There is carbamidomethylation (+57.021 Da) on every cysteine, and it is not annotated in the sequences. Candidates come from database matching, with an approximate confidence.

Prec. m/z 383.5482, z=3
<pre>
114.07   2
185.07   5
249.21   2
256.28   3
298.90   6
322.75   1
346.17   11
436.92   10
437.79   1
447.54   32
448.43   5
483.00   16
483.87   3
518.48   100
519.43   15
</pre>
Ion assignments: 447.54 is y7++ | 298.90 is y7+++ | 483.00 is y8++ | 518.48 is y9++ | 346.17 is y9+++ | 114.07 is b1 | 185.07 is b2 | 256.28 is b3
Peptide matches:
- (ac)-AAAPAVKHWR: 90%
Theoretical neutral mass: 1147.6251 Da; Precursor error: -2.0 ppm; Explained intensity: 83%; Cleavages seen: 3 of 9; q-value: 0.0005; Observed mass: 1147.623 Da

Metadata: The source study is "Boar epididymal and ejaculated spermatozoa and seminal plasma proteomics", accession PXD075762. Sample from Sus scrofa domesticus. Recorded for this sample: strain: Pietrain; material: ejaculated spermatozoa; health: mature fertile; fraction: gel band 3; extract: SDS extraction, SDS-PAGE in-gel tryptic digest. Protease used: trypsin. Peptides were fragmented with CID and the spectra were recorded on LTQ Orbitrap Velos. Fragment tolerance: 0.5 m/z.